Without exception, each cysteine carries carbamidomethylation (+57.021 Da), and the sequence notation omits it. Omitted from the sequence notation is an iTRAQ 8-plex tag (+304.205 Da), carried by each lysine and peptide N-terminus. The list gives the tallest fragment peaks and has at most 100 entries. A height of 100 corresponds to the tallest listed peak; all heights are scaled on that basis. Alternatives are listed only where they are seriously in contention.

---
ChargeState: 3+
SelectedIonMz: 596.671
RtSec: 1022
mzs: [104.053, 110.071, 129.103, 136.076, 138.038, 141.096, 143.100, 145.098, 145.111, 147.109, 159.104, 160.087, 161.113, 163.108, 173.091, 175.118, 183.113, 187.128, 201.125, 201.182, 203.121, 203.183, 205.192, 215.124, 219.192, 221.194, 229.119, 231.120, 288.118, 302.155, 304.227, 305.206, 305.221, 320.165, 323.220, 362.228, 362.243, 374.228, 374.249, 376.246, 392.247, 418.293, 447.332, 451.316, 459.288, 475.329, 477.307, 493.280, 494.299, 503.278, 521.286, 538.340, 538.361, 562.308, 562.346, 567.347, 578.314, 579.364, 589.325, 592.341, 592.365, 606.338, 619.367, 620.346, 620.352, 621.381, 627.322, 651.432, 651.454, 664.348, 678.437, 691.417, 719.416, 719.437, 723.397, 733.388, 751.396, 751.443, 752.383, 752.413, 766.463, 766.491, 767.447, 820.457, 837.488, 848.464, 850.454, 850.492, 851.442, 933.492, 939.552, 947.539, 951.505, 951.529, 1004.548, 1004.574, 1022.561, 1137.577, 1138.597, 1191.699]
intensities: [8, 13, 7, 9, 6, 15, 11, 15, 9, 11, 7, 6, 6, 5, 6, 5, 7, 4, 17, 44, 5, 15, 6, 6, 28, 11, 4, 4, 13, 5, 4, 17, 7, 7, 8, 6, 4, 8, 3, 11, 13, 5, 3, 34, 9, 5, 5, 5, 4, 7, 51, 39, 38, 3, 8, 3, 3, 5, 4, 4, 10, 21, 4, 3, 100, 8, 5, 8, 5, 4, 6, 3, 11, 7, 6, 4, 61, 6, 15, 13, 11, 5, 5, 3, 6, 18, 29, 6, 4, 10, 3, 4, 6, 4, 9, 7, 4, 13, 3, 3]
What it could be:
- SEVMVTADISK (confidence 99%)
Calculated mass: 1786.9960 Da
Intensity explained: 41%
Backbone bonds with an ion: 10 of 10
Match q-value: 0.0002
From protein: Uncharacterized protein (Ahy_A07g035610, A0A445CE79)
Protein positions: 169-179
Precursor neutral mass: 1786.991 Da
Peak labels: y1 at 451.316, y2 at 538.340, y3 at 651.432, y4 at 766.463, y5 at 837.488, b1 at 392.247, b2 at 521.286, b3 at 620.352, b4 at 751.396, b5 at 850.454, b6 at 951.505, b7 at 1022.561, b8 at 1137.577, y5-NH3 at 820.457, b2-H2O at 503.278, b4-H2O at 733.388, b6-H2O at 933.492, b7-H2O at 1004.548, a3 at 592.365, a4 at 723.397, int TAD at 288.118, immonium M at 104.053

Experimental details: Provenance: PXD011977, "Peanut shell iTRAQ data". Source organism: Arachis hypogaea. The proteins were cleaved with trypsin. The spectra were recorded on TripleTOF 5600.